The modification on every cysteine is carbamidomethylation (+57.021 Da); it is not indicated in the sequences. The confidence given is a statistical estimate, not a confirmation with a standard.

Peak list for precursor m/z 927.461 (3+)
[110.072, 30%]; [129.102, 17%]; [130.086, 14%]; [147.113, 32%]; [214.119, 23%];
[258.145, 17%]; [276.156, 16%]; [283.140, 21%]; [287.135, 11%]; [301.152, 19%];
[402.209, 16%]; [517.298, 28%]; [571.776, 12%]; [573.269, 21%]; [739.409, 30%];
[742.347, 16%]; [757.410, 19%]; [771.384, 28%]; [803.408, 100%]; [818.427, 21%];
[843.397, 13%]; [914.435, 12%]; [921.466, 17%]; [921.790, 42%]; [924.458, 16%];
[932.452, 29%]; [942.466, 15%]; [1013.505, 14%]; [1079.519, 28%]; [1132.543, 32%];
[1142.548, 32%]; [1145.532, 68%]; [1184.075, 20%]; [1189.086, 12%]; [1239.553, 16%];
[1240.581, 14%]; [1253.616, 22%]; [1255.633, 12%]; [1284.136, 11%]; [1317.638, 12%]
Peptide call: VNSLGETAERLIQSHPESAEDLQEK
Confidence in the match: probable, 90%
Chemical formula: C116H190N34O45
Explained intensity: 51%
Bond coverage: 8 of 24
From protein: Spectrin alpha chain, non-erythrocytic 1 (SPTAN1, Q13813)
Location: 1289-1313
Organism: Homo sapiens
Precursor neutral mass: 2779.361 Da
Fragment annotation: 110.072 immonium H; 129.102 y1-H2O; 130.086 y1-NH3; 147.113 y1; 214.119 b2; 258.145 y2-H2O; 276.156 y2; 283.140 b3-H2O; 301.152 b3; 517.298 y4; 573.269 y10++; 818.427 b15++; 921.466 prec-H2O+++; 921.790 prec-NH3+++; 1132.543 b21++; 1145.532 y10; 1184.075 y21++; 1189.086 b22++; 1284.136 y23++; 1317.638 b24++

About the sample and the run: Sampled organism(s): Homo sapiens. The protease here was trypsin. Method used for fragmentation: HCD.